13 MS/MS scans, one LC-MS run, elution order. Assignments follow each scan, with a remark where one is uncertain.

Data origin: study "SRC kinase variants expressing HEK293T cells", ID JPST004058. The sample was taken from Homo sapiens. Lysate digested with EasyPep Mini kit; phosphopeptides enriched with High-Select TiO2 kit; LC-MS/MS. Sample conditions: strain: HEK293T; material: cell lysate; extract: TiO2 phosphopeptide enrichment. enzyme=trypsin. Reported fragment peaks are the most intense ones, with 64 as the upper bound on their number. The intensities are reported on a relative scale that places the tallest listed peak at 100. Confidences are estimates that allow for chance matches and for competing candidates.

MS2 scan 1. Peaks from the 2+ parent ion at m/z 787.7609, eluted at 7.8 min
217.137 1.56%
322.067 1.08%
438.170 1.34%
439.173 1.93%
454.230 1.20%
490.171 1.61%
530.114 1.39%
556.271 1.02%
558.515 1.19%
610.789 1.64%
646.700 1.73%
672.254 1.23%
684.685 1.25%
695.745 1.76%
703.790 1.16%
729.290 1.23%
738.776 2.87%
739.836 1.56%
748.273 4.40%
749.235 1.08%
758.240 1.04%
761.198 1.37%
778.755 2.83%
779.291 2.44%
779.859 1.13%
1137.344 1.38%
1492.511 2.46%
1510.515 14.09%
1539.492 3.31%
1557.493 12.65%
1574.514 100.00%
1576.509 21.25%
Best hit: NADHS(+79.97)M(+15.99)NY(+79.97)QYR (confidence 0.25); else NADHSM(+15.99)NY(+79.97)QY(+79.97)R (confidence 0.25); else NADHS(+79.97)M(+15.99)NYQY(+79.97)R (confidence 0.10)
The doubt is over which residue is modified.
Observed mass: 1573.507 Da
Marked peaks, taking the likeliest candidate: precursor 1574.514, precursor-H3PO4++ 738.776, precursor-H2O++ 778.755, y7 1137.344, b4 438.170

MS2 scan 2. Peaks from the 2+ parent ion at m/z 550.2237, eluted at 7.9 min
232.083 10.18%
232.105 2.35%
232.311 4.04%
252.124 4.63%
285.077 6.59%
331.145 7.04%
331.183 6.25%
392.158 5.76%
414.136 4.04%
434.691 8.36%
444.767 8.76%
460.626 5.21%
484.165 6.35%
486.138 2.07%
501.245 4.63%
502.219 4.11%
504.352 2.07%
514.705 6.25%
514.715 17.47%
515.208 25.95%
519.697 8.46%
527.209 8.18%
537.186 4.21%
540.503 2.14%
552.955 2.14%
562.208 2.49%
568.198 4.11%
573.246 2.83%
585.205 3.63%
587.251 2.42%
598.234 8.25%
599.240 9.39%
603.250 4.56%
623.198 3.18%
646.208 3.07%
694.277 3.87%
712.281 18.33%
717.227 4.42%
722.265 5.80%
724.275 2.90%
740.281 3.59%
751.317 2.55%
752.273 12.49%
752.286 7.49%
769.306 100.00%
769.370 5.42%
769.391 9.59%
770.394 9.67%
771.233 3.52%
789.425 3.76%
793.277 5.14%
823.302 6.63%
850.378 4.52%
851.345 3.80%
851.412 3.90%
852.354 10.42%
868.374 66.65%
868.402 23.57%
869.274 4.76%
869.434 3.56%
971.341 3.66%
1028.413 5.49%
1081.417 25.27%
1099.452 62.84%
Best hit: AC(+57.02)VGNAY(+79.97)HK (confidence 0.99)
Elemental formula: C43H67N14O16PS
Precursor mass error: +1.0 ppm
Bond coverage: 6 of 8
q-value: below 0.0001
Protein match: Nuclear pore complex protein Nup50 (NUP50, Q9UKX7)
Location: 150-158
Observed mass: 1098.433 Da
Marked peaks: y6 769.306, y7 868.374, y5 712.281, y6-NH3 752.273, y7++ 434.691, y4 598.234, y3 527.209, b3 331.145, y8++ 514.705, y8 1028.413, y7-NH3 851.345, b6 573.246, int GNAY(+79.97) 486.138

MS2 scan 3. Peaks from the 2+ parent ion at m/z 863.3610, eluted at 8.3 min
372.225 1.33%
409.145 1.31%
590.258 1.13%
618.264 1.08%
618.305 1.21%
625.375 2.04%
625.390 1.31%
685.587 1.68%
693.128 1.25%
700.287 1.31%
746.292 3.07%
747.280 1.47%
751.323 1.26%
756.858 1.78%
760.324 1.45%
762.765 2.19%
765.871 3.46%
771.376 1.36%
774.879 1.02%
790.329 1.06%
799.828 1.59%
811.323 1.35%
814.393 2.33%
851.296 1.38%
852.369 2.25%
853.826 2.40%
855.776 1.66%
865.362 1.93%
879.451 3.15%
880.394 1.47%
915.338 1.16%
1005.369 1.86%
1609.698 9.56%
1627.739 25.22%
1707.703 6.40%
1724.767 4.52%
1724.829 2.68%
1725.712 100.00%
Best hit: DHSS(+79.97)SRPSS(+79.97)PRPQK (confidence 0.25); else DHS(+79.97)SSRPSS(+79.97)PRPQK (confidence 0.20); else DHSSS(+79.97)RPSS(+79.97)PRPQK (confidence 0.15); else DHSSSRPS(+79.97)S(+79.97)PRPQK (confidence 0.10)
The doubt is over which residue is modified.
Observed mass: 1724.707 Da
Marked peaks, taking the likeliest candidate: precursor 1725.712, y5 625.375, y13-H3PO4++ 756.858, y3 372.225, b4-H3PO4 409.145

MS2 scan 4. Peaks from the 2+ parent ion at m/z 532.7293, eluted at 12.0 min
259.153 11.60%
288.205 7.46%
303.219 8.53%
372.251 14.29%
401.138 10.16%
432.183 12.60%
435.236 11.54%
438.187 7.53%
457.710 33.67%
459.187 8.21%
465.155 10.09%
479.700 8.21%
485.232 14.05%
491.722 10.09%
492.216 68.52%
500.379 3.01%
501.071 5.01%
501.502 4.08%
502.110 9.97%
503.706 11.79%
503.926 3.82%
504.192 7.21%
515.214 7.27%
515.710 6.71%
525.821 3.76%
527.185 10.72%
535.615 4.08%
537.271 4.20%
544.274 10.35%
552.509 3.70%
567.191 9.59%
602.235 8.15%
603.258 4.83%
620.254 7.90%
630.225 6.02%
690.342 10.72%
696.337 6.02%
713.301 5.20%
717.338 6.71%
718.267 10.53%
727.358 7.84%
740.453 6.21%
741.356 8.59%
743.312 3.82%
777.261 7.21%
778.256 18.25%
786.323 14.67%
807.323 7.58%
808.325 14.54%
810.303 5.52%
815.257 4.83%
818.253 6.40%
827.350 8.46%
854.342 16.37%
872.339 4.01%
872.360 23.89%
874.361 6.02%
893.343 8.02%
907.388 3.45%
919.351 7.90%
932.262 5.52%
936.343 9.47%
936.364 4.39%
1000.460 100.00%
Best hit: KEY(+79.97)EM(+15.99)LR (confidence 0.90)
Elemental formula: C42H70N11O17PS
Precursor mass error: +2.9 ppm
Bond coverage: 4 of 6
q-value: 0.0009
Observed mass: 1063.444 Da
Marked peaks: y6-CH4SO 872.360, y3 435.236, y6-NH3 919.351, y5 807.323, y2 288.205, b5 777.261, b4 630.225, y6 936.364, b6-H2O 872.339

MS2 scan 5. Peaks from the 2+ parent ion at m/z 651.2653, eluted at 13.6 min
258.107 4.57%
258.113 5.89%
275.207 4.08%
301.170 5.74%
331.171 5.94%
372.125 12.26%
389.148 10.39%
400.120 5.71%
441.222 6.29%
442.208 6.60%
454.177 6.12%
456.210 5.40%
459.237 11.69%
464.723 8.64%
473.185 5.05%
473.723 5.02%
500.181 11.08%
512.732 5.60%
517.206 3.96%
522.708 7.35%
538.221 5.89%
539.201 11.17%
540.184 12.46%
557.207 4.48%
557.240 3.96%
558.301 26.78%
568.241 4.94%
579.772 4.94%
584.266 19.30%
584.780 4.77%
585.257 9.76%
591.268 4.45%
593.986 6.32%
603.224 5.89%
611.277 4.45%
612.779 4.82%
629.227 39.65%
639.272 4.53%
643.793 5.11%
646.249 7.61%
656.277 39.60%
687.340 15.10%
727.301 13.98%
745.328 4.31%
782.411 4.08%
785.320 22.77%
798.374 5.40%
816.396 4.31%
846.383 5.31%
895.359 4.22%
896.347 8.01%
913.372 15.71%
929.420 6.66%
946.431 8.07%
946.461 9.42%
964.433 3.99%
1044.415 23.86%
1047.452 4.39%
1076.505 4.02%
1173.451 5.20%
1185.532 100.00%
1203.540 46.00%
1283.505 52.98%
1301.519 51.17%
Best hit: QEMQEVQSS(+79.97)R (confidence 0.75); else QEMQEVQS(+79.97)SR (confidence 0.20)
The doubt is over which residue is modified.
Protein match: Heterogeneous nuclear ribonucleoproteins A2/B1 (HNRNPA2B1, P22626)
Location: 191-200
Observed mass: 1300.516 Da
Marked peaks, taking the likeliest candidate: precursor 1301.519, b5-NH3 629.227, y5 656.277, y5-H3PO4 558.301, y8 1044.415, y6 785.320, y7 913.372, y6-H3PO4 687.340, b6-H2O 727.301, y4-NH3 540.184, b3-NH3 372.125, y4-H3PO4 459.237, y4-H2O 539.201, b4-NH3 500.181, b3 389.148, y8-H3PO4 946.431, y7-NH3 896.347, b5 646.249, y8++ 522.708, y3-H3PO4 331.171, y9 1173.451, y8-H3PO4++ 473.723, b2 258.107, y4 557.207, b6 745.328, y7-H2O 895.359, b4 517.206

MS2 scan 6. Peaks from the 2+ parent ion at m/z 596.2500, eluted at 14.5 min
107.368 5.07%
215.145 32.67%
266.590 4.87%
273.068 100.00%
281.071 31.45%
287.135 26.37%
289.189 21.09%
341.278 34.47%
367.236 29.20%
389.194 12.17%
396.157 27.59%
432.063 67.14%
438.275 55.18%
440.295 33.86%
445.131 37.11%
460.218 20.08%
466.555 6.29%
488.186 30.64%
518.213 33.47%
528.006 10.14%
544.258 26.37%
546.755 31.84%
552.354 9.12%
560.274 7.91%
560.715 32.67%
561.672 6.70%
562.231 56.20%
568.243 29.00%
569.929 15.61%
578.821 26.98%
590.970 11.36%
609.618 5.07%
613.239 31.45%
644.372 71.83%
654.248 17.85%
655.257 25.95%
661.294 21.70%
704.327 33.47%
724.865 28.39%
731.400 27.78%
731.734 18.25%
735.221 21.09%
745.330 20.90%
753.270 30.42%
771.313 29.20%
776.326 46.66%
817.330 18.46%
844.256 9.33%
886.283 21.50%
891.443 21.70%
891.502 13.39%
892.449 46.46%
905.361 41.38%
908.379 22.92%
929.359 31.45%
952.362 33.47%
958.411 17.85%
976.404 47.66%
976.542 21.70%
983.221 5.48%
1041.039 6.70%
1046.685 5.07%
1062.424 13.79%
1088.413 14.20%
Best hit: SQAEDVATY(+79.97)K (confidence 0.98)
Elemental formula: C47H75N12O22P
Precursor mass error: -0.2 ppm
Bond coverage: 5 of 9
Protein match: Histone acetyltransferase KAT2A (KAT2A, Q92830)
Location: 280-289
Observed mass: 1190.485 Da
Marked peaks: y4 562.231, y8 976.404, y6 776.326, y7 905.361, b6-NH3 613.239, b3 287.135, y5 661.294, y8-H2O 958.411

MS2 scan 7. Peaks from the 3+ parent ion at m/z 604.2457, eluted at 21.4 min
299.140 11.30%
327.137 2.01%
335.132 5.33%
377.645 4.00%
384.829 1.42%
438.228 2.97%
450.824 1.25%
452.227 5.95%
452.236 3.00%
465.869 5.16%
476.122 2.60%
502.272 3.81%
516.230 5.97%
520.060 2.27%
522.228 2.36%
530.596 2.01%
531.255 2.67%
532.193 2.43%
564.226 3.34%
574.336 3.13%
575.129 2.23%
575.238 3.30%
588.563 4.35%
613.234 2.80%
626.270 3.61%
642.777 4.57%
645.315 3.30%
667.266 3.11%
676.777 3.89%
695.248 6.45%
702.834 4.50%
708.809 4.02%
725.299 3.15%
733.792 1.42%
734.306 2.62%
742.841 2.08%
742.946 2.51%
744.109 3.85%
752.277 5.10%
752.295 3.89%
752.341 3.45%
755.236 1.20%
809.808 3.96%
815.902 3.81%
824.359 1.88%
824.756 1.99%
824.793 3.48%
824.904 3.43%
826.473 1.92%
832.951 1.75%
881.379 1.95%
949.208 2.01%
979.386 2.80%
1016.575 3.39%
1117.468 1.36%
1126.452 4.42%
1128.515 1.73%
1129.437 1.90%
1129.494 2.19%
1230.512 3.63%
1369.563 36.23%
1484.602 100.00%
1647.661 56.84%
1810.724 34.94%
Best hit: YYDSRPGGYGY(+79.97)GYGR (confidence 0.65); else YYDSRPGGYGYGY(+79.97)GR (confidence 0.30)
The doubt is over which residue is modified.
Protein match: RNA-binding protein 3 (RBM3, P98179)
Location: 117-131
Observed mass: 1809.715 Da
Marked peaks, taking the likeliest candidate: y13 1484.602, y14 1647.661, y12 1369.563, precursor 1810.724, a2 299.140, y5 695.248, y4 452.227, y6 752.277, y10 1126.452, b14-H2O++ 809.808, y12-NH3++ 676.777, int YDSR 522.228, b2 327.137, y13-H2O++ 733.792

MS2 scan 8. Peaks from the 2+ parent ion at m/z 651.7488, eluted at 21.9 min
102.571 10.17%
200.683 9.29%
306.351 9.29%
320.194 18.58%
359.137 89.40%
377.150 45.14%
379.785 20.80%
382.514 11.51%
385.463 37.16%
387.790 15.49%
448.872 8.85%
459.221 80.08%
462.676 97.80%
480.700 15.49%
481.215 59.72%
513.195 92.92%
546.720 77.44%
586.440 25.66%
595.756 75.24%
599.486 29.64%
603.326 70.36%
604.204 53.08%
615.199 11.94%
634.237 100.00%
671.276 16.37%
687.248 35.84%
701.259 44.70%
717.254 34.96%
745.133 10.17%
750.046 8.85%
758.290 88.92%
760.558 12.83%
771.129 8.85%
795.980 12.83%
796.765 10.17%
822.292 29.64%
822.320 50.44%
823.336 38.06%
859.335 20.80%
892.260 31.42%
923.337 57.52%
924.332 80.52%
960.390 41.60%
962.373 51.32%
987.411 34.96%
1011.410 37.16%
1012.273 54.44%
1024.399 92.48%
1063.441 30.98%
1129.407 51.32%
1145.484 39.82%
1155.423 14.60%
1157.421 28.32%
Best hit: FMTTAM(+15.99)Y(+79.97)DAR (confidence 0.90)
Elemental formula: C52H80N13O20PS2
Precursor mass error: +0.7 ppm
Bond coverage: 5 of 9
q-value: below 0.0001
Protein match: Regulator of nonsense transcripts 1 (UPF1, Q92900)
Location: 940-949
Observed mass: 1301.483 Da
Marked peaks: y8 1024.399, y6-CH4SO 758.290, b4 481.215, y7 923.337, y4 604.204, y8-CH4SO 960.390, y6 822.292, y7-CH4SO 859.335, y9 1155.423

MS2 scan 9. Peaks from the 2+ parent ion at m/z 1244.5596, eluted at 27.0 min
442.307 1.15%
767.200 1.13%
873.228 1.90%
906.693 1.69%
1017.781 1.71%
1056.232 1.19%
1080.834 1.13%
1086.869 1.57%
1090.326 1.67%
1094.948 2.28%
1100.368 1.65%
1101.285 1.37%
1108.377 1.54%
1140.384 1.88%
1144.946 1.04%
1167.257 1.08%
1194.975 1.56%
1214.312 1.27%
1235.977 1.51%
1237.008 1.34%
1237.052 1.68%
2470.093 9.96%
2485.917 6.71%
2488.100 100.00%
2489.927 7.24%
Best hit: EEETKTSNGDLSDS(+79.97)TVSADPVVK (confidence 0.10); else EEETKTSNGDLSDSTVS(+79.97)ADPVVK (confidence 0.10); else EEETKTSNGDLS(+79.97)DSTVSADPVVK (confidence 0.10); else EEETKTS(+79.97)NGDLSDSTVSADPVVK (confidence 0.05)
The doubt is over which residue is modified.
Observed mass: 2487.105 Da
Marked peaks, taking the likeliest candidate: precursor 2488.100, y4 442.307

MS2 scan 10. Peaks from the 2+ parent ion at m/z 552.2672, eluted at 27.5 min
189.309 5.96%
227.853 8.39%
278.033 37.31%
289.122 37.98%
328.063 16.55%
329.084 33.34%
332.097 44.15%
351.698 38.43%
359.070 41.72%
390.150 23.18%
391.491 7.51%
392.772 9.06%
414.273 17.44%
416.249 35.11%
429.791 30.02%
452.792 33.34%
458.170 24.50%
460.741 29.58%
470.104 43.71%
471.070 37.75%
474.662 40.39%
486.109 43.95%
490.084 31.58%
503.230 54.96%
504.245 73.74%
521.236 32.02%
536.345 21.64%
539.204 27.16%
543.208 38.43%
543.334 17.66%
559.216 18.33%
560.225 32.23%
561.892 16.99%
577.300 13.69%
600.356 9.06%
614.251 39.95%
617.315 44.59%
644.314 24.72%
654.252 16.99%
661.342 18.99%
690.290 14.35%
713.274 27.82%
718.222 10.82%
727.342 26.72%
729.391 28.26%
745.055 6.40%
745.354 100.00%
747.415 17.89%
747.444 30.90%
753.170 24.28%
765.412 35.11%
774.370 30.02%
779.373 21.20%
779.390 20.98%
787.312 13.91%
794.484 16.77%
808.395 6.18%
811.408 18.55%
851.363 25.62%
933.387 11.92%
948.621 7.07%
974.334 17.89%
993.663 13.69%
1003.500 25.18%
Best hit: LY(+79.97)TTMPVAK (confidence 0.90)
Elemental formula: C47H79N10O16PS
Precursor mass error: +5.9 ppm
Bond coverage: 5 of 8
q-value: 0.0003
Protein match: Eukaryotic translation initiation factor 3 subunit L (EIF3L, Q9Y262)
Location: 466-474
Observed mass: 1102.520 Da
Marked peaks: y7-H2O 729.391, b3 458.170, b4 559.216, y7 747.415, y4 414.273, b6 787.312

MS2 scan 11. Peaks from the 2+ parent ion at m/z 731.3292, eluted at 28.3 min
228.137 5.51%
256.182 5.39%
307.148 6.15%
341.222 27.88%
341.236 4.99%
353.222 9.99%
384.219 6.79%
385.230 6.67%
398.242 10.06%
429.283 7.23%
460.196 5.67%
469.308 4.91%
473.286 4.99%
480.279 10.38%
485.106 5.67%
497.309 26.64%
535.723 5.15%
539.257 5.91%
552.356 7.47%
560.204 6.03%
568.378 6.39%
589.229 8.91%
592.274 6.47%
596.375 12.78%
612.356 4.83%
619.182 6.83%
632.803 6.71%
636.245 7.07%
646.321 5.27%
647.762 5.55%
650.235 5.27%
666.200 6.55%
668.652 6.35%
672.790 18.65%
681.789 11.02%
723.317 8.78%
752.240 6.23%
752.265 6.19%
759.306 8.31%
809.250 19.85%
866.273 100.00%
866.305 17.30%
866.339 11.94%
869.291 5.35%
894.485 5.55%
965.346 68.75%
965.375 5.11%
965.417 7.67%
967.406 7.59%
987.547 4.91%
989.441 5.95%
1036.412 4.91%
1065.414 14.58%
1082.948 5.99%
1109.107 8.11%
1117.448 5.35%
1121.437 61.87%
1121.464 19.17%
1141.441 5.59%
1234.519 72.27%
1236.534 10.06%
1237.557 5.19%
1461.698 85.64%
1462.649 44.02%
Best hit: VQIGVVGGSDY(+79.97)C(+57.02)K (confidence 0.99)
Elemental formula: C59H97N16O23PS
Precursor mass error: +4.6 ppm
Bond coverage: 9 of 12
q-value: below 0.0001
Protein match: Phosphomannomutase 1 (PMM1, Q92871)
Location: 46-58
Observed mass: 1460.644 Da
Marked peaks: y7 866.273, y11 1234.519, y8 965.346, y10 1121.437, b3 341.222, b5 497.309, y6 809.250, y12-H2O++ 672.790, b6 596.375, y12++ 681.789, b5-NH3 480.279, b4 398.242, y5 752.240, y2 307.148, b10-H2O 894.485, b2 228.137

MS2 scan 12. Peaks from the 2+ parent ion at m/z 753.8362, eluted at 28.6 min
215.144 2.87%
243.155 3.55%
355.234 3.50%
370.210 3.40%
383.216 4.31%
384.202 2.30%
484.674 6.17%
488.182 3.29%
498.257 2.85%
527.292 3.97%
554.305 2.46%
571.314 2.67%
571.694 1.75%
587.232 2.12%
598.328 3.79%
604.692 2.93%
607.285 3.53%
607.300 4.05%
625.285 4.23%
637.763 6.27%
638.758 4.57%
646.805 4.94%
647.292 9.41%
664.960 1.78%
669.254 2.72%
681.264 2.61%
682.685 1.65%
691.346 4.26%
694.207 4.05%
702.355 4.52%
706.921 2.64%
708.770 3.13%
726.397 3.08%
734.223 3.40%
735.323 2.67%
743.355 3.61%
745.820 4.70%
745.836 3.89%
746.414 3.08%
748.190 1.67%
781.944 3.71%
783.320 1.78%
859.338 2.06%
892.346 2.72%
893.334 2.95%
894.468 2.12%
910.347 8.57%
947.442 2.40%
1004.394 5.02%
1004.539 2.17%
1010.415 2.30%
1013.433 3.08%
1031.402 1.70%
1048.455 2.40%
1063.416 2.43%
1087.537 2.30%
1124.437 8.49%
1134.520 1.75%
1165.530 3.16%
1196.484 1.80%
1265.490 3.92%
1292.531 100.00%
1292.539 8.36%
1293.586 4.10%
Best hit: TLPADVQNY(+79.97)YSR (confidence 0.45); else TLPADVQNYY(+79.97)SR (confidence 0.40)
The doubt is over which residue is modified.
Protein match: Protein SCAF11 (SCAF11, Q99590)
Location: 1153-1164
Observed mass: 1505.658 Da
Marked peaks, taking the likeliest candidate: y10 1292.531, y6 910.347, y8 1124.437, y10-H2O++ 637.763, y6-NH3 893.334, b5 498.257, y6-H2O 892.346

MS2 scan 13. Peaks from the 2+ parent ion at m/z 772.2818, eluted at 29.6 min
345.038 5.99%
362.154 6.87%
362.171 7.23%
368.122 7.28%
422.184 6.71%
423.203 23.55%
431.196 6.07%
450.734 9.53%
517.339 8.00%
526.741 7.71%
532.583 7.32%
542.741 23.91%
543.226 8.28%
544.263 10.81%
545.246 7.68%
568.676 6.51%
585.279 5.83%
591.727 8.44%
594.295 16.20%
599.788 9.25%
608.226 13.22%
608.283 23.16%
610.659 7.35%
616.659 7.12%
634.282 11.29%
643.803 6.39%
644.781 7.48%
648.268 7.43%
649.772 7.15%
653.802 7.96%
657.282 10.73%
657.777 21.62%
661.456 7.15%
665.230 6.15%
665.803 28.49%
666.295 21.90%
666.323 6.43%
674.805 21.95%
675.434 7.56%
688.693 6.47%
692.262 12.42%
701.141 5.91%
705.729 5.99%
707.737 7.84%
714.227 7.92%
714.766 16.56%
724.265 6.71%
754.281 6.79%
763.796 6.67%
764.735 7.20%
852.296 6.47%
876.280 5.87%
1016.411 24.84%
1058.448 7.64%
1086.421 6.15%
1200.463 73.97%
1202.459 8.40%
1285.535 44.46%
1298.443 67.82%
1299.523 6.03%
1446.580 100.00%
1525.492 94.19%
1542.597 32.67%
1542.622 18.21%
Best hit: KT(+79.97)LAGDSSS(+79.97)DC(+57.02)SR (confidence 0.30); else KT(+79.97)LAGDSS(+79.97)SDC(+57.02)SR (confidence 0.25); else KT(+79.97)LAGDS(+79.97)SSDC(+57.02)SR (confidence 0.25)
The doubt is over which residue is modified.
Protein match: Lysine-specific demethylase 2A (KDM2A, Q9Y2K7)
Location: 419-431
Observed mass: 1542.549 Da
Marked peaks, taking the likeliest candidate: b3 423.203, b6 666.295, b6-H2O 648.268, y3 422.184